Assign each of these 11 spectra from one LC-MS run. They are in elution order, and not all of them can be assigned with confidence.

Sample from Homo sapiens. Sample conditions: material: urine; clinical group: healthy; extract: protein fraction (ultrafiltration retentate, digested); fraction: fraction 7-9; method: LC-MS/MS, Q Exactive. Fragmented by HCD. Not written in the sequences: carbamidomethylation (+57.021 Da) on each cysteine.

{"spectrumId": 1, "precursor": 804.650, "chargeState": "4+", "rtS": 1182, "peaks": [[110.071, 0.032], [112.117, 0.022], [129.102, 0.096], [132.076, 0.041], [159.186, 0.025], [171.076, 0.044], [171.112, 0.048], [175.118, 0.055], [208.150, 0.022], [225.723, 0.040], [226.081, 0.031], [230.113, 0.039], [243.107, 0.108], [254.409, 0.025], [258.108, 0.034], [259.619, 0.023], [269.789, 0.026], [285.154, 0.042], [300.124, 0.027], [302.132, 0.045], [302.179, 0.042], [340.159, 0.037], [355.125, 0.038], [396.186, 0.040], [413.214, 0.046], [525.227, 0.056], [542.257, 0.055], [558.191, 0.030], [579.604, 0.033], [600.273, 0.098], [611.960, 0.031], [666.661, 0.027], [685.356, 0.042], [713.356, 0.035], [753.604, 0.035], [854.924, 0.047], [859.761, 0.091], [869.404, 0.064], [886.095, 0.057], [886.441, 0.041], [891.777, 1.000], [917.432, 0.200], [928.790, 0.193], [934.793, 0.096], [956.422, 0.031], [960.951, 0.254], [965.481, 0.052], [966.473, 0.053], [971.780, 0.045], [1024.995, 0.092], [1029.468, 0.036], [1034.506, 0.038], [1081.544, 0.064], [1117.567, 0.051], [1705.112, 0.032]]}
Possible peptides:
1) LGNQEPGGQTALKSPPGVCSRDPTPEQTHR via the M+1 peak (0.90)
Observed mass: 3214.571 Da (M+1 peak)
Marked peaks: y_1 = 175.118, y_8 = 965.481, y_15 3+ = 579.604, y_16 2+ = 917.432, y_16 3+ = 611.960, y_17 2+ = 960.951, y_18 2+ = 1024.995, y_19 2+ = 1081.544, y_25 3+ = 891.777, y_29 3+ = 1034.506, b_2 = 171.112, b_3 = 285.154, b_4 = 413.214, b_5 = 542.257, b_27 3+ = 934.793, b_4-NH3 = 396.186, b_5-NH3 = 525.227, internal-QT = 230.113, internal-NQ = 243.107, internal-QE = 258.108, internal-PGGQ = 340.159, Imm-H = 110.071

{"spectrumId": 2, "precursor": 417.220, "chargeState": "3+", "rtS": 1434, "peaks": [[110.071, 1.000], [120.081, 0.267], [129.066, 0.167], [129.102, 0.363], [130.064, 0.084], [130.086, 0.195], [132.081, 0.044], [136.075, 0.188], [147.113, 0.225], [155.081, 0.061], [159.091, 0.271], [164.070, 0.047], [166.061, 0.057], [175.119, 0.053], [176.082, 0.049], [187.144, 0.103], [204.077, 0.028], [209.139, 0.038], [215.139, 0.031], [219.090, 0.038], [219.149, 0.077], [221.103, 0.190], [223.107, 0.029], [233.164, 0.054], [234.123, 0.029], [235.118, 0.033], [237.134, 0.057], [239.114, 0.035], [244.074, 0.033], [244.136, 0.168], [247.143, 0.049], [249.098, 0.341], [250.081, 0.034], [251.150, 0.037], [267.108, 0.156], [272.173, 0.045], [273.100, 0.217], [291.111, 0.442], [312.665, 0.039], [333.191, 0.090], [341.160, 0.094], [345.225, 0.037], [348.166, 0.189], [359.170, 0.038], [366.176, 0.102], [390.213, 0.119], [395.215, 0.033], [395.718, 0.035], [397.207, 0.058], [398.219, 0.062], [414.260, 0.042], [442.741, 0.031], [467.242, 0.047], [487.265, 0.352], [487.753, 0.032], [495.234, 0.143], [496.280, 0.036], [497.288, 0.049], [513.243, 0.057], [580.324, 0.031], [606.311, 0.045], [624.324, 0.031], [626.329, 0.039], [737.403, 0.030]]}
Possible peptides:
1) EHVFIHPGWK (0.99)
Observed mass: 1248.638 Da
Marked peaks: y_1 = 147.113, y_2 = 333.191, y_3 = 390.213, y_4 = 487.265, y_4 2+ = 244.136, y_5 = 624.324, y_5 2+ = 312.665, y_6 = 737.403, y_7 2+ = 442.741, b_2 = 267.108, b_3 = 366.176, b_4 = 513.243, b_5 = 626.329, y_1-H2O = 129.102, y_1-NH3 = 130.086, b_2-H2O = 249.098, b_3-H2O = 348.166, b_4-H2O = 495.234, a_2 = 239.114, internal-PG = 155.081, internal-HV-CO = 209.139, internal-VF-CO = 219.149, internal-HP = 235.118, internal-HV = 237.134, internal-VF = 247.143, internal-IH = 251.150, internal-PGW = 341.160, internal-FIH = 398.219, internal-HVFI = 497.288, Imm-H = 110.071, Imm-F = 120.081, Imm-W = 159.091

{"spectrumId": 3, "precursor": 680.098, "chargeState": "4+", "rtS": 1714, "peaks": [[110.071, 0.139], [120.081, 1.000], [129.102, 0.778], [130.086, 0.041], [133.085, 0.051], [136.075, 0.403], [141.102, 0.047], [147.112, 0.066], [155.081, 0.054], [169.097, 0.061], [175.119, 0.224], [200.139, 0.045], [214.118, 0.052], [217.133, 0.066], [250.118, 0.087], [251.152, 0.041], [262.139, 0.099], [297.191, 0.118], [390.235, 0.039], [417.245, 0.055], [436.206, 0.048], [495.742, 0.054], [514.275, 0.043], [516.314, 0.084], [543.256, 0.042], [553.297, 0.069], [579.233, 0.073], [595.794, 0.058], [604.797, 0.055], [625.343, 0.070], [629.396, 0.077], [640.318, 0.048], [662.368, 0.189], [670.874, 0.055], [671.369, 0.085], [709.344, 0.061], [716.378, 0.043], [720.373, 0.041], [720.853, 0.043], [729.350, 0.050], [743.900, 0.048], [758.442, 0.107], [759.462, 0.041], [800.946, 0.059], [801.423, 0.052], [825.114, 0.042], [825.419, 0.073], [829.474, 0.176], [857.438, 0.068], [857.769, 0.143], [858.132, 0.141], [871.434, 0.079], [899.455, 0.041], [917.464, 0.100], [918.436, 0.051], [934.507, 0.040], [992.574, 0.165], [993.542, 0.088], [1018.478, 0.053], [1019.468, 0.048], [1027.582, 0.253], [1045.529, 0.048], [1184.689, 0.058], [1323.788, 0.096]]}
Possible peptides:
1) FPSRPDNGFVNYPAKPTLYYKDK (0.90)
Observed mass: 2716.363 Da
Marked peaks: y_1 = 147.112, y_2 = 262.139, y_3 = 390.235, y_4 = 553.297, y_8 2+ = 514.275, y_11 2+ = 662.368, y_12 2+ = 743.900, y_22 3+ = 857.438, b_8 2+ = 436.206, b_9 = 1018.478, y_1-H2O = 129.102, y_1-NH3 = 130.086, a_2 = 217.133, internal-PAK = 297.191, Imm-F = 120.081, Imm-Y = 136.075, y_22 3+ isotope = 857.769

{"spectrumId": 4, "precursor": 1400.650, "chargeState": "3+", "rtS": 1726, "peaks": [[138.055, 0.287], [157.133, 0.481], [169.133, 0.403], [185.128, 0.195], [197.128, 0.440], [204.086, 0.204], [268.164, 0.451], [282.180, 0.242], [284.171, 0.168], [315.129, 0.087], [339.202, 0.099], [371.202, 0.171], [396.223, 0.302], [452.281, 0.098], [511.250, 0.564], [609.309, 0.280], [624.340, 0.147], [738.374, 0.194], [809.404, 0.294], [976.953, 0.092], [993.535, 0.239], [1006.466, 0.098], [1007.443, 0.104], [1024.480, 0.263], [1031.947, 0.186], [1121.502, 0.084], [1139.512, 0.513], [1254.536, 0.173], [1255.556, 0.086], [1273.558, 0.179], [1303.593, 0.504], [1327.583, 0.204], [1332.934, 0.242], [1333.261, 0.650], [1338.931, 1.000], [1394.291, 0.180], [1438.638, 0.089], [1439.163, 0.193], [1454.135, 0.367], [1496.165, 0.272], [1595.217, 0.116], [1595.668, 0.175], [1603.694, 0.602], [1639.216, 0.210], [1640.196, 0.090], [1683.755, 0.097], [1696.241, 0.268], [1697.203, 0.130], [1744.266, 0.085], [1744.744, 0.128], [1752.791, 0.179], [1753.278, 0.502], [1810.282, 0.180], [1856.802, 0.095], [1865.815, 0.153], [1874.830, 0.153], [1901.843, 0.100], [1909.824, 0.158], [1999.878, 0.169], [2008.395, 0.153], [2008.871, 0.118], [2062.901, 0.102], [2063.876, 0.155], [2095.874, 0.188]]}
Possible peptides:
1) AIPVAQDLNAPSDWDSRGKDSYETSQLDDQSAETHSHK via the M+1 peak (0.90)
Observed mass: 4198.928 Da (M+1 peak)
Marked peaks: y_2 = 284.171, y_3 = 371.202, y_5 = 609.309, y_7 = 809.404, y_9 = 1024.480, y_10 = 1139.512, y_11 = 1254.536, y_15 = 1683.755, y_18 = 2062.901, y_18 2+ = 1031.947, y_23 2+ = 1303.593, y_25 2+ = 1454.135, y_28 2+ = 1603.694, y_29 2+ = 1639.216, y_30 2+ = 1696.241, y_31 2+ = 1752.791, y_32 2+ = 1810.282, y_34 2+ = 1909.824, y_36 3+ = 1338.931, b_2 = 185.128, b_3 = 282.180, b_5 = 452.281, b_10 = 993.535, y_9-H2O = 1006.466, y_9-NH3 = 1007.443, y_10-H2O = 1121.502, y_31-NH3 2+ = 1744.266, y_33-NH3 2+ = 1865.815, a_2 = 157.133, precursor-H2O 3+ = 1394.291, internal-PV-CO = 169.133, internal-PV = 197.128, internal-PVA = 268.164, internal-AQD = 315.129, internal-PVAQ = 396.223, internal-PVAQD = 511.250, y_31 2+ isotope = 1753.278

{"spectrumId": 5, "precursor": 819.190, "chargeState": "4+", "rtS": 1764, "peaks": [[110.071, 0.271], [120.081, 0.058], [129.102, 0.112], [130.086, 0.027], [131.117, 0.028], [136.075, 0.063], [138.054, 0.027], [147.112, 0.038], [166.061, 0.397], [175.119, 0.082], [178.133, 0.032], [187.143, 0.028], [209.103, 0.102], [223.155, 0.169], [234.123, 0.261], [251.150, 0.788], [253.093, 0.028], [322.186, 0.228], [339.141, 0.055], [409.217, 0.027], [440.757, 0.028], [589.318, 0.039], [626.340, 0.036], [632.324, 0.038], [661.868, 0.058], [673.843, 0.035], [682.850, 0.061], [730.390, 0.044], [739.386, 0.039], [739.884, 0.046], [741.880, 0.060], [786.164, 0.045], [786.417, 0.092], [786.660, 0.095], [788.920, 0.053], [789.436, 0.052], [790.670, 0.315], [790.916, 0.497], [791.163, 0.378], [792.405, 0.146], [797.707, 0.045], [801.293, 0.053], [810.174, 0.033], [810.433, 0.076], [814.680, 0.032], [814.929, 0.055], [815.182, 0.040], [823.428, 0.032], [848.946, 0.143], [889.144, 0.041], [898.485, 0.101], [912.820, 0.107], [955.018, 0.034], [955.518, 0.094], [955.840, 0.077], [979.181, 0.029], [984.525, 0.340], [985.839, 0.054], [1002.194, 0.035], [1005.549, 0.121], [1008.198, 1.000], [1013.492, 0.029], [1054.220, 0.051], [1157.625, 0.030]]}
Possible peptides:
1) IHASQAVVREGDTLVLTCAVTGNPRPNQIR via the M+1 peak (0.90)
Observed mass: 3272.731 Da (M+1 peak)
Marked peaks: y_1 = 175.119, y_7 2+ = 440.757, y_11 2+ = 626.340, y_12 2+ = 661.868, y_13 2+ = 741.880, y_14 2+ = 792.405, y_15 2+ = 848.946, y_16 2+ = 898.485, y_17 2+ = 955.018, y_18 2+ = 1005.549, y_24 3+ = 889.144, y_25 3+ = 912.820, y_26 3+ = 955.518, y_27 3+ = 984.525, y_28 3+ = 1008.198, y_29 4+ = 790.670, b_2 = 251.150, b_3 = 322.186, b_4 = 409.217, b_12 2+ = 632.324, b_13 2+ = 682.850, b_14 2+ = 739.386, b_15 2+ = 788.920, b_8-NH3 = 789.436, b_13-H2O 2+ = 673.843, b_14-H2O 2+ = 730.390, a_2 = 223.155, precursor-NH3 4+ = 814.680, internal-HA = 209.103, Imm-H = 110.071, b_14 2+ isotope = 739.884, y_29 4+ isotope = 790.916, y_29 4+ 2nd isotope = 791.163, precursor-NH3 4+ isotope = 814.929, precursor-NH3 4+ 2nd isotope = 815.182

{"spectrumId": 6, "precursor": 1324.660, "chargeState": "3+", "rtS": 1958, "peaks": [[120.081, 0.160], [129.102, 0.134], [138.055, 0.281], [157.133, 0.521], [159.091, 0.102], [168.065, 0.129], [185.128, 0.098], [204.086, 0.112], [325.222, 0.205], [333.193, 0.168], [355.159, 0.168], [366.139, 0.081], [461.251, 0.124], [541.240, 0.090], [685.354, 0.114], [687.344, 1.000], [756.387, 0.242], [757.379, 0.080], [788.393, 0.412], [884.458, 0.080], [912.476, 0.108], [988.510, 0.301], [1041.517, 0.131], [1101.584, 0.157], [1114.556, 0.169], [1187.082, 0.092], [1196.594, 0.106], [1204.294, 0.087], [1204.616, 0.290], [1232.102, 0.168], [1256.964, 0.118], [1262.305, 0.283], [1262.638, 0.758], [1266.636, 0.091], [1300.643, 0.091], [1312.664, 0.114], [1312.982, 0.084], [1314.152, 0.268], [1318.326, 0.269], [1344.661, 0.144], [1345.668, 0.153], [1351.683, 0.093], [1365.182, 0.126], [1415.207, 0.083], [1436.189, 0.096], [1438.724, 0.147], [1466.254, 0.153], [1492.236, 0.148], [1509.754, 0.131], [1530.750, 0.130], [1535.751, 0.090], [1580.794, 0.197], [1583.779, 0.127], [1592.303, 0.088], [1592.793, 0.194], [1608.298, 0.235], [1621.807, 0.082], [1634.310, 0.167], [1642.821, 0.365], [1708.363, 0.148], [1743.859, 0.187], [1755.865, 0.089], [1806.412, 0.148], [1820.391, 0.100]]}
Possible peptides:
1) ADSSPVKAGVETTTPSKQSNNKYAASSYLSLTPEQWK via the M+1 peak (0.80)
Observed mass: 3970.958 Da (M+1 peak)
Marked peaks: y_2 = 333.193, y_3 = 461.251, y_5 = 687.344, y_6 = 788.393, y_8 = 988.510, y_9 = 1101.584, y_11 = 1351.683, y_12 = 1438.724, y_13 = 1509.754, y_14 = 1580.794, y_15 = 1743.859, y_23 2+ = 1314.152, y_25 2+ = 1415.207, y_29 2+ = 1608.298, y_35 3+ = 1262.305, y_36 3+ = 1300.643, b_7 = 685.354, b_8 = 756.387, b_10 = 912.476, b_11 = 1041.517, b_14 = 1344.661, b_22 2+ = 1114.556, b_29 2+ = 1492.236, b_30 2+ = 1535.751, b_31 2+ = 1592.303, b_32 2+ = 1642.821, b_34 2+ = 1755.865, y_1-H2O = 129.102, y_7-NH3 = 884.458, b_23-H2O 2+ = 1187.082, b_31-NH3 2+ = 1583.779, b_32-NH3 2+ = 1634.310, precursor-H2O 3+ = 1318.326, internal-PVK = 325.222, internal-PEQ = 355.159, internal-PEQW = 541.240, Imm-W = 159.091, y_35 3+ isotope = 1262.638, b_14 isotope = 1345.668, b_31 2+ isotope = 1592.793

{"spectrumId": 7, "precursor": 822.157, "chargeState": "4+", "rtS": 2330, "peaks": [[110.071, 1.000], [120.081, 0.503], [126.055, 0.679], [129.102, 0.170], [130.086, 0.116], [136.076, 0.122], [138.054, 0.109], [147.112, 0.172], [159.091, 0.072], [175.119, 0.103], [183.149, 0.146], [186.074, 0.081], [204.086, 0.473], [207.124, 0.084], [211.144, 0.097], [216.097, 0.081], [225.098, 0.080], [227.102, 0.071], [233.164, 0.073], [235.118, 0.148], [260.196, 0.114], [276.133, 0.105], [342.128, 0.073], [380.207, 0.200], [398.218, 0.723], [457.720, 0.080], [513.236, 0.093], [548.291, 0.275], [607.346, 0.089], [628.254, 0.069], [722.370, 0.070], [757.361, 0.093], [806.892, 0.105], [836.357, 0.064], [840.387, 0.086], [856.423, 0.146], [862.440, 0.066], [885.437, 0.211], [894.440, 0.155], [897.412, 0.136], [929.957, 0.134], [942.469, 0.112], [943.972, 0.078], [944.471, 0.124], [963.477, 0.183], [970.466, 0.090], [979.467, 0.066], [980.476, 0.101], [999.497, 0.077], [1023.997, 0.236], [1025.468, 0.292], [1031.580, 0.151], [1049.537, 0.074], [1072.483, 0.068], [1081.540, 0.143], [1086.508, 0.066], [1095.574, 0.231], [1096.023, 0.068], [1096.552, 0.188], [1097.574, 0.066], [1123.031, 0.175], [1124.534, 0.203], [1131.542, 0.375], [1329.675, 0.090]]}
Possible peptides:
1) LFHPEDTGQVFQVSHSFPHPLYDM[Oxidation]SLLK (0.99)
Observed mass: 3284.599 Da
Marked peaks: y_1 = 147.112, y_2 = 260.196, y_5 = 607.346, y_6 = 722.370, y_7 = 885.437, y_9 = 1095.574, y_9 2+ = 548.291, y_11 = 1329.675, y_15 2+ = 894.440, y_16 2+ = 943.972, y_18 2+ = 1081.540, y_25 3+ = 963.477, b_3 = 398.218, b_7 = 840.387, b_8 = 897.412, b_9 = 1025.468, b_9 2+ = 513.236, b_10 = 1124.534, b_19 2+ = 1096.023, y_1-H2O = 129.102, y_1-NH3 = 130.086, y_9-CH4SO = 1031.580, y_15-CH4SO 2+ = 862.440, y_17-NH3 2+ = 999.497, y_18-CH4SO 2+ = 1049.537, b_3-H2O = 380.207, a_2 = 233.164, internal-PL-CO = 183.149, internal-HP-CO = 207.124, internal-PL = 211.144, internal-SH = 225.098, internal-PE = 227.102, internal-HP = 235.118, internal-FQ = 276.133, internal-PED = 342.128, internal-PEDTGQ = 628.254, Imm-H = 110.071, Imm-F = 120.081, Imm-Y = 136.076, y_16 2+ isotope = 944.471

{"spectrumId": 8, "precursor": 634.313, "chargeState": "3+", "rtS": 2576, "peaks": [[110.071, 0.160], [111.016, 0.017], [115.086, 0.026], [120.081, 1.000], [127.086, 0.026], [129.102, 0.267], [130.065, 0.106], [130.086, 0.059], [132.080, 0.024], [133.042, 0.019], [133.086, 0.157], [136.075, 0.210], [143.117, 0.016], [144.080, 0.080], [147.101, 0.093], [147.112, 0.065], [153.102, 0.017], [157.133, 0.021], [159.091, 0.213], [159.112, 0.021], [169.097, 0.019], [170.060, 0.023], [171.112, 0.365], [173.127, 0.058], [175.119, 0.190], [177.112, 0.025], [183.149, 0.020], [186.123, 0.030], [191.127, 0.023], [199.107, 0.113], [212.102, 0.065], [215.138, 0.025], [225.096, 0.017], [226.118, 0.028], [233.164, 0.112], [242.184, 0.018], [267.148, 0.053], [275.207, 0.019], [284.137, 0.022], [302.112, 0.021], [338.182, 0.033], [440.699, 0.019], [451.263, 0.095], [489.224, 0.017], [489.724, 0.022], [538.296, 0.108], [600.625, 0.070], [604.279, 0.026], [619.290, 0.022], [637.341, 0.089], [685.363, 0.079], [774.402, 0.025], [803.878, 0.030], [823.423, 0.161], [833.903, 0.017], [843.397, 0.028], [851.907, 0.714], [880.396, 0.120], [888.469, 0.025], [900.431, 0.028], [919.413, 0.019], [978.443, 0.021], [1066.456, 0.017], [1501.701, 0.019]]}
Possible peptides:
1) TPPSRYNFDWWYLR (0.90)
Observed mass: 1899.917 Da
Marked peaks: y_1 = 175.119, y_3 = 451.263, y_4 = 637.341, y_5 = 823.423, y_12 2+ = 851.907, y_13 2+ = 900.431, y_13 3+ = 600.625, b_2 = 199.107, y_10-NH3 = 1501.701, y_12-NH3 2+ = 843.397, a_2 = 171.112, internal-DW = 302.112, Imm-F = 120.081, Imm-Y = 136.075, Imm-W = 159.091

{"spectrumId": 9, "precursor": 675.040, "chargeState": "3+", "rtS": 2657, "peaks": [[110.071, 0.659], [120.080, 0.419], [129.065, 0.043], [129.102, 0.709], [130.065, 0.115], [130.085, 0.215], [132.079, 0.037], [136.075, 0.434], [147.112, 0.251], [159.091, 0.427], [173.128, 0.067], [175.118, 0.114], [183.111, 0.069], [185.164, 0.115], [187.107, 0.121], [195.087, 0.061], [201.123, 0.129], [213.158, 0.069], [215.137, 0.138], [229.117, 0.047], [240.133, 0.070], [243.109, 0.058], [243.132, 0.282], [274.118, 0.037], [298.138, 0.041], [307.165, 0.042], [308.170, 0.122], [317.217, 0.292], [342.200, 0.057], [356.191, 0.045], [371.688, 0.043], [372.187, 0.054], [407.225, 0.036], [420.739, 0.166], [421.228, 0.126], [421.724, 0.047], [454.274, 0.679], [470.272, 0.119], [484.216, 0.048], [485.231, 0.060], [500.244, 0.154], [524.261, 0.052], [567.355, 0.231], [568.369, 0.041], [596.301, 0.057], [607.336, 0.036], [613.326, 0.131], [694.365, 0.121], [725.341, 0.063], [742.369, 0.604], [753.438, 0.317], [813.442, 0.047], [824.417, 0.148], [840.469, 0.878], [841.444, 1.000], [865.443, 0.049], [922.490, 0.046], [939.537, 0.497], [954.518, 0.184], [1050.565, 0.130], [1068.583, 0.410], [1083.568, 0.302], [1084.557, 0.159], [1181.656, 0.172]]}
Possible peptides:
1) KENQLEVLEVSWLHGLK via the M+1 peak (0.90)
Observed mass: 2022.098 Da (M+1 peak)
Marked peaks: y_1 = 147.112, y_3 = 317.217, y_4 = 454.274, y_5 = 567.355, y_6 = 753.438, y_7 = 840.469, y_7 2+ = 420.739, y_8 = 939.537, y_8 2+ = 470.272, y_9 = 1068.583, y_10 = 1181.656, b_3 = 372.187, b_4 = 500.244, b_5 = 613.326, b_5 2+ = 307.165, b_6 = 742.369, b_6 2+ = 371.688, b_7 = 841.444, b_7 2+ = 421.228, b_8 = 954.518, b_9 = 1083.568, y_1-H2O = 129.102, y_1-NH3 = 130.085, y_9-H2O = 1050.565, b_2-H2O = 240.133, b_5-NH3 = 596.301, b_6-NH3 = 725.341, b_7-NH3 = 824.417, a_7 = 813.442, internal-VL-CO = 185.164, internal-VS = 187.107, internal-HG = 195.087, internal-EV-CO = 201.123, internal-VL = 213.158, internal-LE-CO = 215.137, internal-EV = 229.117, internal-NQ = 243.109, internal-LE = 243.132, internal-SW = 274.118, internal-LHG = 308.170, internal-LEV = 342.200, internal-NQL = 356.191, internal-ENQL = 485.231, internal-SWLH = 524.261, Imm-H = 110.071, Imm-W = 159.091

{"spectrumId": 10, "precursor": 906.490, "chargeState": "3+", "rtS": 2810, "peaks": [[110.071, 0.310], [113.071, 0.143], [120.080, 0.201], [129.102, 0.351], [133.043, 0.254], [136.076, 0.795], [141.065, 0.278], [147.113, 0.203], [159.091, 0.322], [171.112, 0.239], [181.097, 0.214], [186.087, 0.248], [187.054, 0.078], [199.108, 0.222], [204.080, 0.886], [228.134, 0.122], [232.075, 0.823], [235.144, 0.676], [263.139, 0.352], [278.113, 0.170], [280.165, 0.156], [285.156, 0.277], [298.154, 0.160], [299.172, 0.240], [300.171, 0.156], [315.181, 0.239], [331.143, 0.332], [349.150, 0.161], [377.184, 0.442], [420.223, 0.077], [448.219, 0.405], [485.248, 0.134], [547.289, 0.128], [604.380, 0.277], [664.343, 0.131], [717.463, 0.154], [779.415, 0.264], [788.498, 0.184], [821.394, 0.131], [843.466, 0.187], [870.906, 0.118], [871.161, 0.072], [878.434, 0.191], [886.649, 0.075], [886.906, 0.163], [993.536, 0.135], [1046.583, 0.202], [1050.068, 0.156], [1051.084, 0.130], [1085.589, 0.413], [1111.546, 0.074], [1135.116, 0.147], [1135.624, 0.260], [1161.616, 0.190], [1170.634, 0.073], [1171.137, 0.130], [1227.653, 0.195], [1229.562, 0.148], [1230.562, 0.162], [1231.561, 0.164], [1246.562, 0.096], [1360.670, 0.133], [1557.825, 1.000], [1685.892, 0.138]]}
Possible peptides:
1) VYNAVANLWKPWLDEEAISTLRK via the M+1 peak (0.90)
Observed mass: 2716.448 Da (M+1 peak)
Marked peaks: y_1 = 147.113, y_5 = 604.380, y_6 = 717.463, y_7 = 788.498, y_9 = 1046.583, y_10 = 1161.616, y_13 = 1557.825, y_13 2+ = 779.415, y_14 2+ = 843.466, y_17 2+ = 1050.068, y_18 2+ = 1085.589, y_19 2+ = 1135.116, y_20 2+ = 1170.634, y_21 2+ = 1227.653, b_2 = 263.139, b_3 = 377.184, b_4 = 448.219, b_5 = 547.289, y_1-H2O = 129.102, a_2 = 235.144, a_4 = 420.223, internal-AV = 171.112, internal-NA = 186.087, internal-NL = 228.134, internal-YN = 278.113, internal-NAV = 285.156, internal-ANL = 299.172, internal-LW = 300.171, internal-WK = 315.181, internal-YNA = 349.150, internal-ANLW = 485.248, Imm-Y = 136.076, Imm-W = 159.091, y_19 2+ isotope = 1135.624, y_20 2+ isotope = 1171.137

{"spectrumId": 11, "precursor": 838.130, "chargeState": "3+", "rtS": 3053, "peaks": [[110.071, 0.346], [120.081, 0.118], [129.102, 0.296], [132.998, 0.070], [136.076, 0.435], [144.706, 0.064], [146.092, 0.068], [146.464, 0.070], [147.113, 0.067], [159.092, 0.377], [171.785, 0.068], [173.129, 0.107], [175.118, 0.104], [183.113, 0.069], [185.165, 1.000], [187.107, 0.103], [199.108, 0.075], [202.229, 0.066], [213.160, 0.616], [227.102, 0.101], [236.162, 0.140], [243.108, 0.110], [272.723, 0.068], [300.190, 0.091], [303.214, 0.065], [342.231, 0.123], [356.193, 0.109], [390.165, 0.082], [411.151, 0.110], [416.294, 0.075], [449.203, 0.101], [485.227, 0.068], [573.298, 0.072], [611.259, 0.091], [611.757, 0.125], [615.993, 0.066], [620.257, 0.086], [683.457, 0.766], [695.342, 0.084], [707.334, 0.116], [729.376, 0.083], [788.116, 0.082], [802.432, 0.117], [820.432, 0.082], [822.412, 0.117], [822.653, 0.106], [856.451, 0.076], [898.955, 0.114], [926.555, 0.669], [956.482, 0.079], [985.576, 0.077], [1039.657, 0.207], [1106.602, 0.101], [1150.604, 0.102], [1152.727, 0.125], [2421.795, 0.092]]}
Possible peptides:
1) VLSPEYLWDQQLLGWPAVLRK via the M+1 peak (0.85)
Observed mass: 2511.368 Da (M+1 peak)
Marked peaks: y_1 = 147.113, y_2 = 303.214, y_3 = 416.294, y_6 = 683.457, y_6 2+ = 342.231, y_8 = 926.555, y_9 = 1039.657, y_10 = 1152.727, y_18 2+ = 1106.602, b_2 = 213.160, b_3 = 300.190, b_7 = 802.432, y_1-H2O = 129.102, a_2 = 185.165, internal-PE-CO = 199.108, internal-PE = 227.102, internal-PEY = 390.165, Imm-Y = 136.076, Imm-W = 159.092